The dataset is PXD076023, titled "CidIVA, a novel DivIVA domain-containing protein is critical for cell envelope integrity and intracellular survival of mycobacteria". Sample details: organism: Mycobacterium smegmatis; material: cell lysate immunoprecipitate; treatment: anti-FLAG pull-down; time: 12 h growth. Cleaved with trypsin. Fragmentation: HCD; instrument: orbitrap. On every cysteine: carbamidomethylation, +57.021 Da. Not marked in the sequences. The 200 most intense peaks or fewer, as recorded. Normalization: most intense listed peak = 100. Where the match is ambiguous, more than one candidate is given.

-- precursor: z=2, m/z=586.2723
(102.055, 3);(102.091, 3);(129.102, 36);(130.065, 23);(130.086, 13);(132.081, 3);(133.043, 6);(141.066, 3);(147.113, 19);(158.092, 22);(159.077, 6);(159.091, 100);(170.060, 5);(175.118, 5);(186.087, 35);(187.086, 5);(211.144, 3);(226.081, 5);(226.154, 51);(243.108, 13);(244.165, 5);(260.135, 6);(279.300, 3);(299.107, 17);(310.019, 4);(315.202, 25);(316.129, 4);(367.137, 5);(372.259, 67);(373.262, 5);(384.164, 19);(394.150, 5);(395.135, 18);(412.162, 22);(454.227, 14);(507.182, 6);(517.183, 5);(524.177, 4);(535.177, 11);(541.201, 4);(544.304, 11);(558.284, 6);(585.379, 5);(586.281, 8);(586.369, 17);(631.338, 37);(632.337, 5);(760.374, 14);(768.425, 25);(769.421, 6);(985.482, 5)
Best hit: [Gln->pyro-Glu]-QNWESGDPKK (prob. 99%)
Mods: cyclisation to pyroglutamate on the N-terminus; Elemental formula: C51H74N14O18; Precursor neutral mass: 1170.530 Da; Residues whose order the peaks leave open: Q1-N2, G6-D7, P8-K9
Marked peaks:
| m/z | ion |
|---|---|
| 147.11 | y1 |
| 372.26 | y3 |
| 544.30 | y5 |
| 631.34 | y6 |
| 760.37 | y7 |
| 226.08 | b2 |
| 412.16 | b3 |
| 541.20 | b4 |
| 129.10 | y1-H2O |
| 130.09 | y1-NH3 |
| 394.15 | b3-H2O |
| 395.14 | b3-NH3 |
| 524.18 | b4-NH3 |
| 384.16 | a3 |
| 226.15 | internal-PK |
| 316.13 | internal-WE |
| 102.06 | Imm-E |
| 159.09 | Imm-W |
| 373.26 | y3 isotope |
| 632.34 | y6 isotope |